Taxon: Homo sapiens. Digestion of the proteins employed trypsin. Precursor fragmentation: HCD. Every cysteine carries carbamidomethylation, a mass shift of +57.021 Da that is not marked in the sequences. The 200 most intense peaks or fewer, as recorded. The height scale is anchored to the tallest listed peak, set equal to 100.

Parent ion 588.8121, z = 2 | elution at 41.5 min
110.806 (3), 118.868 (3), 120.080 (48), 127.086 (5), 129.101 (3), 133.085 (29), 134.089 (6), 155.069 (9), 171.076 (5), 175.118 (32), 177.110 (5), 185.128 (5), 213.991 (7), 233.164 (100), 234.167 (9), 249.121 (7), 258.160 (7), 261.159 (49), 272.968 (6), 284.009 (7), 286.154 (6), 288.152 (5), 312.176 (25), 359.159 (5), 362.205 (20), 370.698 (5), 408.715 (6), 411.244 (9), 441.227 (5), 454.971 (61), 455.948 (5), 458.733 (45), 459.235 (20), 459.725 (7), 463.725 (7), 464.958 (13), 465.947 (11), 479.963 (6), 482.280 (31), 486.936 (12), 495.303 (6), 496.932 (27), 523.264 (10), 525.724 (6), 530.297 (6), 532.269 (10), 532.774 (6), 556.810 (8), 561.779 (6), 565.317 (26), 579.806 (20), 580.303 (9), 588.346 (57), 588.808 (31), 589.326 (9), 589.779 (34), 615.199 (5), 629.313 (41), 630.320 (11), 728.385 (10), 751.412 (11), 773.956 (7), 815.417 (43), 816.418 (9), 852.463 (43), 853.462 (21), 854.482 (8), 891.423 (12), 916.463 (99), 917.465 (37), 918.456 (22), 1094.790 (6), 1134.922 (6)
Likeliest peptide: LFTSVM[+15.9949]AVHR
Assignment confidence: almost certain
Mods: oxidation on M6; Theoretical neutral mass: 1175.6121 Da; Mass error: -2.1 ppm; Share of listed intensity explained: 65%; From protein: BBSome complex member BBS5 (BBS5, Q8N3I7); Position in protein: 120-129; Order not shown by the fragments: none
Fragment annotation: 175.118 = y1; 312.176 = y2; 411.244 = y3; 482.280 = y4; 629.313 = y5; 728.385 = y6; 815.417 = y7; 916.463 = y8; 458.733 = y8^2; 532.269 = y9^2; 261.159 = b2; 362.205 = b3; 565.317 = y5-64; 751.412 = y7-64; 852.463 = y8-64; 523.264 = y9-18^2; 530.297 = b5-18; 233.164 = a2; 556.810 = precursor-64^2; 579.806 = precursor-18^2; 588.808 = precursor^2; 249.121 = int FT; 288.152 = int TSV; 120.080 = Imm-F; 234.167 = a2 13C; 459.235 = y8^2 13C; 532.774 = y9^2 13C; 580.303 = precursor-18^2 13C; 630.320 = y5 13C; 816.418 = y7 13C; 853.462 = y8-64 13C; 917.465 = y8 13C